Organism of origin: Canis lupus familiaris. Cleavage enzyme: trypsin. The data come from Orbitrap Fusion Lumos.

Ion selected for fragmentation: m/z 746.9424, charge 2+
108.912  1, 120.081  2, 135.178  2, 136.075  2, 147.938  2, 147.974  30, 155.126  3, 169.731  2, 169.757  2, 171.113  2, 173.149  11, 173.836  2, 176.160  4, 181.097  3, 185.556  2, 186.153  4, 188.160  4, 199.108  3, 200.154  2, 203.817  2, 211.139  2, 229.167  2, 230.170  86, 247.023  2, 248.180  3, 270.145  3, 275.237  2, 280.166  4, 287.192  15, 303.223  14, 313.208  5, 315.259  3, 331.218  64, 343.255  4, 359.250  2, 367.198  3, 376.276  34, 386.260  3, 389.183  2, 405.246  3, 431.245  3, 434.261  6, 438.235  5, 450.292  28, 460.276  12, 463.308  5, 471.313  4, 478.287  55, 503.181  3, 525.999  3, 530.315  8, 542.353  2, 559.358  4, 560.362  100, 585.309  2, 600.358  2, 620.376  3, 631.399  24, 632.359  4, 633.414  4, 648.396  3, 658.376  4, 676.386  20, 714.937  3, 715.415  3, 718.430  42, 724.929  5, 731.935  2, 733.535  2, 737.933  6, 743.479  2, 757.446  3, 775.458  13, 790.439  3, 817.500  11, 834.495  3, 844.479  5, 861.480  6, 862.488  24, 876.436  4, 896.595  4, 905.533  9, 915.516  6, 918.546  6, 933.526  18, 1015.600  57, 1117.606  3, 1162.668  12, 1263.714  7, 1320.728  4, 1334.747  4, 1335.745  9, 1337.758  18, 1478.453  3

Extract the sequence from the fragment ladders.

From precursor m/z 746.9424 and charge 2+, the neutral mass comes to 1491.870 Da.

Start at 19.018 (water plus a proton) and follow the y series from the C-terminus:
y1 376.276: +357.258 = K(+229.16)
y2 463.308: +87.032 = S
y3 560.362: +97.054 = P
y4 631.399: +71.037 = A
y5 718.430: +87.031 = S
y6 817.500: +99.070 = V
y7 918.546: +101.046 = T
y8 1015.600: +97.054 = P
y9 1162.668: +147.068 = F
The whole peptide (MH+) lies 330.21 above the last y ion, matching T with the terminal +229.16

The b ions, taken from the N-terminus, build up from a proton (1.007):
b1 331.218: +330.211 = T with the terminal +229.16
b2 478.287: +147.069 = F
b4 676.386: +198.099 = a gap, perhaps P + T
b5 775.458: +99.072 = V
b6 862.488: +87.030 = S
b7 933.526: +71.038 = A
b9 1117.606: +184.080 = a gap, perhaps P + S
From: last b ion; to: whole peptide (MH+ - H2O); difference: 357.26 = K(+229.16)

The peptide in the match is (+229.16)-TFPTVSAPSK(+229.16), at 1491.870 Da by calculation.

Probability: 0.99
Identified fragments:
120.081,imm. F
171.113,internal PT-CO
181.097,internal PT-H2O
199.108,internal PT
230.170,tag ion
303.223,a(1)
331.218,b(1)
359.250,y(1)-NH3
376.276,y(1)
450.292,a(2)
460.276,b(2)-H2O
463.308,y(2)
478.287,b(2)
542.353,y(3)-H2O
560.362,y(3)
631.399,y(4)
648.396,a(4)
658.376,b(4)-H2O
676.386,b(4)
718.430,y(5)
737.933,parent-H2O^2+
757.446,b(5)-H2O
775.458,b(5)
817.500,y(6)
834.495,a(6)
844.479,b(6)-H2O
862.488,b(6)
905.533,a(7)
915.516,b(7)-H2O
918.546,y(7)
933.526,b(7)
1015.600,y(8)
1117.606,b(9)
1162.668,y(9)